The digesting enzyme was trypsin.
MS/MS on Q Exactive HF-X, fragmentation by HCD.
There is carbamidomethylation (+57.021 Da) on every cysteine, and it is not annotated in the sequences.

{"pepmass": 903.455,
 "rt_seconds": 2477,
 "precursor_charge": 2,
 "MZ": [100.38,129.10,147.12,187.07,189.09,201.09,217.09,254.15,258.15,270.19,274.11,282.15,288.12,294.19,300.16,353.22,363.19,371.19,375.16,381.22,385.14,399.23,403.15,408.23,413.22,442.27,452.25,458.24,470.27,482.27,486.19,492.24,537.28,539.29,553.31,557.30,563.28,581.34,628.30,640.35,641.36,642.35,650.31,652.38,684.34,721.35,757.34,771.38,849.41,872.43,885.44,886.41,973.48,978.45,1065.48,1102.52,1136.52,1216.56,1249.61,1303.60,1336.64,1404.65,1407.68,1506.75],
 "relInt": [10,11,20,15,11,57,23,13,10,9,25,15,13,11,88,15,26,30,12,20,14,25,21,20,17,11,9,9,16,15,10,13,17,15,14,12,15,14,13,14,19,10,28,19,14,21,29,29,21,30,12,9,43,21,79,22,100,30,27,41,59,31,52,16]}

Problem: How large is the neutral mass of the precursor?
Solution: First m/z − 1.00728, then × 2: 1804.895 Da.

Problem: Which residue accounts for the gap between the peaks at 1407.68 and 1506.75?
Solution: The step is 99.07; valine (V) has residue mass 99.07 and matches it.

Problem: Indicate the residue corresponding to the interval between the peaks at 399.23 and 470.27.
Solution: A residue mass of 71.04, that of alanine (A), matches the observed gap of 71.04.

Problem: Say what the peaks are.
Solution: 129.10 is y1-H2O | 147.12 is y1 | 201.09 is b2 | 258.15 is y2-H2O | 270.19 is internal-AVV | 282.15 is b3-H2O | 288.12 is internal-ASE | 300.16 is b3 | 363.19 is y3 | 375.16 is internal-SAES | 381.22 is b4-H2O | 399.23 is b4 | 442.27 is a5 | 452.25 is b5-H2O | 470.27 is b5 | 492.24 is y4 | 539.29 is b6-H2O | 557.30 is b6 | 563.28 is y5 | 650.31 is y6 | 652.38 is b7-H2O | 721.35 is y7 | 849.41 is y8 | 978.45 is y9 | 1065.48 is y10 | 1136.52 is y11 | 1249.61 is y12 | 1336.64 is y13 | 1407.68 is y14 | 1506.75 is y15

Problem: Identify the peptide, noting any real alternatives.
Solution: EAVVASLASEQASAESEK
Match probability: 99%
Likely interfering peptide: TDGETSNETTSFENFK [z=2] - 217.09 is b2 | 274.11 is b3 | 294.19 is y2 | 403.15 is b4 | 408.23 is y3 | 537.28 is y4 | 684.34 is y5 | 771.38 is y6 | 872.43 is y7 | 973.48 is y8 | 1102.52 is y9 | 1216.56 is y10 | 1303.60 is y11 | 1404.65 is y12